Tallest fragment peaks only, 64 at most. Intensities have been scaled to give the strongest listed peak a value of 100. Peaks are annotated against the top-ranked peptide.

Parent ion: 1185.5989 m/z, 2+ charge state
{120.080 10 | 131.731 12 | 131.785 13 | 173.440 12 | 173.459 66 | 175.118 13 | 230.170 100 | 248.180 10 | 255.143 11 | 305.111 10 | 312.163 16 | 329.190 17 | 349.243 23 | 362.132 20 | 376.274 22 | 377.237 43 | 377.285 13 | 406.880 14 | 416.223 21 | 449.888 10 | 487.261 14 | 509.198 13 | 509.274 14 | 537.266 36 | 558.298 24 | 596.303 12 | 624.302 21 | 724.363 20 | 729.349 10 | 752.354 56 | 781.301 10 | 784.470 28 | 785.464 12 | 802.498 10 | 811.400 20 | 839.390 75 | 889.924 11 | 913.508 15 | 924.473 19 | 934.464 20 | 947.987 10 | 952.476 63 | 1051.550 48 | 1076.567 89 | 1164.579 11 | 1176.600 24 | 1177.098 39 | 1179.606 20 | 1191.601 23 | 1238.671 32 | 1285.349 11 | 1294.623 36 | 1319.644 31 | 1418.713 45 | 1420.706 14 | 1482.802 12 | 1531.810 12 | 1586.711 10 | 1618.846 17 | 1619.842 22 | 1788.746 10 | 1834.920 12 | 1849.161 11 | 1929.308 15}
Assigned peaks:
175.118: y1
329.190: y3
416.223: y4
487.261: y5
558.298: y6
784.470: y8
913.508: y9
1076.567: y10
1191.601: y11
596.303: y11 2+
1319.644: y12
1418.713: y13
1531.810: y14
1618.846: y15
377.237: b1
537.266: b2
624.302: b3
752.354: b4
839.390: b5
952.476: b6
1051.550: b7
1179.606: b8
1294.623: b9
1586.711: b11
255.143: y2-NH3
312.163: y3-NH3
934.464: b6-H2O
349.243: a1
509.274: a2
724.363: a4
811.400: a5
924.473: a6
1176.600: parent-H2O 2+
1177.098: parent-NH3 2+
120.080: imm. F
230.170: cleaved tag
1619.842: y15 isotope
Shortlist:
1. [+229.1629]-FC[+57.0215]SQSIVQDYELLAASGPR | confident, 99%
Mods: a TMT 6/10/11-plex tag on the N-terminus and carbamidomethylation on C2; Formula: C101[13C]4H165N26[15N]O33S; Mass error: -2.4 ppm; Intensity explained: 73%; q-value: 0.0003; Neutral mass: 2369.183 Da

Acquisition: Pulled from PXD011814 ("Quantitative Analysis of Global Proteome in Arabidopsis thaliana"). Material from Arabidopsis thaliana was analysed. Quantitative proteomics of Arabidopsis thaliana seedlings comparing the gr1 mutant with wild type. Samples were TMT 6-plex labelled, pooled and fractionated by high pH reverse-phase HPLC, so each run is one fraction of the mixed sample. Experimental condition: material: seedling. For digestion, trypsin was used. Setup: Q Exactive, HCD.